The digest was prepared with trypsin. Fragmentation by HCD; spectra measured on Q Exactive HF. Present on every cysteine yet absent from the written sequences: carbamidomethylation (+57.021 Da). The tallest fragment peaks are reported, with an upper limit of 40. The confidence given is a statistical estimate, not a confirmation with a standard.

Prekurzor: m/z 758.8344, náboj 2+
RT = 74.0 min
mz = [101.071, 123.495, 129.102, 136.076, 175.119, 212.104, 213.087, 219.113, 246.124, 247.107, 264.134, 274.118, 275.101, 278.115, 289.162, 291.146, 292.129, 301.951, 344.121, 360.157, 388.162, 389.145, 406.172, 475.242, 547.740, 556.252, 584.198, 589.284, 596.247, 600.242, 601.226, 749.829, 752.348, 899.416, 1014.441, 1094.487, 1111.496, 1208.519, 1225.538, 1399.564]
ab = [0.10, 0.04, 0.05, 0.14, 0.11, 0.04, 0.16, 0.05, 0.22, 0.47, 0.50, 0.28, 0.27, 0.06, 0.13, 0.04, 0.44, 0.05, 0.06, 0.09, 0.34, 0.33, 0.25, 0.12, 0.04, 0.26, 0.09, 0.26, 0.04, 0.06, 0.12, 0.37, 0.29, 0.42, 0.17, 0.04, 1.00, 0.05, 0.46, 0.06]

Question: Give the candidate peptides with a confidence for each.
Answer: QYNPDFYNWNR
Assignment confidence: 99%

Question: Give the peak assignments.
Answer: 175.119 [y1], 289.162 [y2], 475.242 [y3], 589.284 [y4], 752.348 [y5], 899.416 [y6], 1014.441 [y7], 1111.496 [y8], 556.252 [y8(2+)], 1225.538 [y9], 292.129 [b2], 406.172 [b3], 547.740 [y8-17(2+)], 1208.519 [y9-17], 274.118 [b2-18], 275.101 [b2-17], 388.162 [b3-18], 389.145 [b3-17], 600.242 [b5-18], 601.226 [b5-17], 101.071 [a1], 264.134 [a2], 749.829 [prec-18(2+)], 212.104 [internal NP], 213.087 [internal PD], 278.115 [internal YN], 360.157 [internal PDF], 136.076 [imm(Y)]

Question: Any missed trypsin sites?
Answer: The peptide contains none.